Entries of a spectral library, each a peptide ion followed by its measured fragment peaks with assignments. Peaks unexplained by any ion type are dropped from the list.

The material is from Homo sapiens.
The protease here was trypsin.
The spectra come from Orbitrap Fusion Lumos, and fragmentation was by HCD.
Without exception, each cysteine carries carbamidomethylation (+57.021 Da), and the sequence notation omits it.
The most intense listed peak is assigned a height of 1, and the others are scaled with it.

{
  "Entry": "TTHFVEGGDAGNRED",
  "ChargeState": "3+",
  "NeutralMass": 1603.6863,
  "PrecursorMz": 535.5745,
  "peak_list": [[102.055,0.04,"E immonium"],[110.072,0.05,"H immonium"],[115.051,0.04,"internal GG"],[120.081,0.07,"F immonium"],[129.067,0.08,"internal AG"],[134.045,0.05,"y1"],[159.077,0.06,"internal EG-CO"],[187.072,0.06,"internal EG"],[230.078,0.07,"internal GGD"],[257.142,0.07,"internal HF-CO"],[285.135,0.06,"internal HF"],[322.151,0.10,"b3-H2O"],[328.175,0.06,"internal GNR"],[340.165,0.22,"b3"],[419.191,0.08,"y3"],[487.235,0.27,"b4"],[533.238,0.24,"y4"],[586.304,0.19,"b5"],[590.258,1.00,"y5"],[661.299,0.42,"y6"],[776.329,0.12,"y7"],[829.391,0.08,"b8"],[944.419,0.18,"b9"]]
}
Chance of being right: 0.99

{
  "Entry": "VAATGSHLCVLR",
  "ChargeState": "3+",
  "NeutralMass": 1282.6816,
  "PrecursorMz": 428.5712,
  "peak_list": [[110.072,0.27,"H immonium"],[143.119,0.50,"a2"],[171.114,0.35,"b2"],[175.121,0.56,"y1"],[288.205,0.13,"y2"],[399.230,0.45,"y6++"],[442.743,0.11,"y7++"],[471.257,0.24,"y8++"],[512.776,0.15,"y9-H2O++"],[521.780,0.34,"y9++"],[547.308,0.66,"y4"],[557.301,0.23,"y10++"],[592.819,0.15,"y11++"],[660.393,1.00,"y5"],[797.455,0.28,"y6"],[884.486,0.25,"y7"],[941.500,0.44,"y8"],[1042.548,0.18,"y9"]]
}
Chance of being right: 0.99